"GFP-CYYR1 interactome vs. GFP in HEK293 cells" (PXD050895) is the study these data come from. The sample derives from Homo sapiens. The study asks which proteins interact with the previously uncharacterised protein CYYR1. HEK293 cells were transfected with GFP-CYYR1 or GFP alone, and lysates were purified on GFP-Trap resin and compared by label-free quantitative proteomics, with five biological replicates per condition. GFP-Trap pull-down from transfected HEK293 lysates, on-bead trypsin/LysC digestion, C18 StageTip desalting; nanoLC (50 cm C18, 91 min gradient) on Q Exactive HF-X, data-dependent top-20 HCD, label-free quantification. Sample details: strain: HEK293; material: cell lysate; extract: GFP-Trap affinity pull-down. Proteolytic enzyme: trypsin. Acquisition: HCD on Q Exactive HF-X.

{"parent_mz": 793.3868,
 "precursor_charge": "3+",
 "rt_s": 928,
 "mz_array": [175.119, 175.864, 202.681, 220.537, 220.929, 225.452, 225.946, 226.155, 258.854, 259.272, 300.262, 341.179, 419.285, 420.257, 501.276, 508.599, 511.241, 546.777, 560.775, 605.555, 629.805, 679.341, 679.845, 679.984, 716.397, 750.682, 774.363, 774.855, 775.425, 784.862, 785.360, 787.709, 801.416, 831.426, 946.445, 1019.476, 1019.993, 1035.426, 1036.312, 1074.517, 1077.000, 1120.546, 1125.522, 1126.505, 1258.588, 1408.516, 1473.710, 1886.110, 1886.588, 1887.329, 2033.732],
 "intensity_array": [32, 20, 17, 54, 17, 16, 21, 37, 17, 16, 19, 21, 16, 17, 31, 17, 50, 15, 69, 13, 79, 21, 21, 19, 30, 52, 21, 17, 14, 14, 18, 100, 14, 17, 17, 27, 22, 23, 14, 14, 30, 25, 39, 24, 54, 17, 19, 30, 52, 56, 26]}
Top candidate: KPDGSRHQDVPSQDDSKPTQR
Probability: 99%
Mods: none
Calculated mass: 2377.1371 Da
Matched intensity: 55%
Species: Homo sapiens
Stretches of unproven order: G4-D9, P11-S12, S16-K17, P18-Q20
Assignments: 175.119 (y1), 226.155 (b2), 341.179 (b3), 501.276 (y4), 511.241 (b9++), 560.775 (b10++), 629.805 (y11++), 679.341 (y12++), 679.845 (y12++ isotope), 716.397 (y6), 750.682 (y20+++), 774.363 (b14++), 787.709 (p-NH3+++), 831.426 (y7), 946.445 (y8), 1019.476 (y18++), 1074.517 (y9), 1077.000 (y19++), 1120.546 (b10), 1125.522 (y20++), 1258.588 (y11)